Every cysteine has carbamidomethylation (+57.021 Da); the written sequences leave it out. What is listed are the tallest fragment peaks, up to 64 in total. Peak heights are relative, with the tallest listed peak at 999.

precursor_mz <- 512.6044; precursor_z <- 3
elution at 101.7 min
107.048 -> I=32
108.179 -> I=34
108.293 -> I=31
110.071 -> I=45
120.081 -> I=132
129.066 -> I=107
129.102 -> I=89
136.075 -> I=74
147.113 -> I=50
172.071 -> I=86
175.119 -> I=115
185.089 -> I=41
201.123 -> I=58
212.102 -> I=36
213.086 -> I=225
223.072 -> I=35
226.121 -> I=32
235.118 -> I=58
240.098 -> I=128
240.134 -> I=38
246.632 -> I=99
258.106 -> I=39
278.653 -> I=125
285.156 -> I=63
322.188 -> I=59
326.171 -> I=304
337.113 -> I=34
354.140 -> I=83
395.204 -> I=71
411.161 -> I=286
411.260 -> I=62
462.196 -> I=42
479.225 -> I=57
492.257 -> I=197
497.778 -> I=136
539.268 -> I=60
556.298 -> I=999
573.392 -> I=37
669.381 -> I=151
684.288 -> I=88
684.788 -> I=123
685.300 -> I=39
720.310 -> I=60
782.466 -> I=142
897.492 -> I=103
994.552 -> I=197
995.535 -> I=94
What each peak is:
175.12 → y1 +R
322.19 → y2 +F
556.30 → y4 +PH
278.65 → y4++
669.38 → y5 +I
782.47 → y6 +I
897.49 → y7 +D
994.55 → y8 +P
497.78 → y8++
258.11 → b2 +EQ
539.27 → y4-NH3
240.10 → b2-H2O
354.14 → b3-H2O
411.16 → b4-H2O
172.07 → internal-NG
213.09 → internal-PD
235.12 → internal-PH
285.16 → internal-NGL
326.17 → internal-LPD
110.07 → immonium H
120.08 → immonium F
Ranked matches:
1. EQNGLPDIIPHFR 0.99
Modifications: none; Chemical formula: C69H106N20O20; Precursor error: +1.4 ppm; Source protein: Small ribosomal subunit biogenesis GTPase RsgA (rsgA, A0ABM5LWA7); Protein's organism: Bacillus atrophaeus; Precursor neutral mass: 1534.791 Da; Residues whose order the peaks leave open: E1-Q2, N3-L5, P10-H11

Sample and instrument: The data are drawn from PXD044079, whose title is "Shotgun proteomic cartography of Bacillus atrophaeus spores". Sample origin: Bacillus atrophaeus ATCC 9372. Recorded for this sample: strain: ATCC 9372; material: spores; extract: SDS-PAGE single band, trypsin digest. Digestion enzyme: trypsin. MS instrument: Q Exactive HF.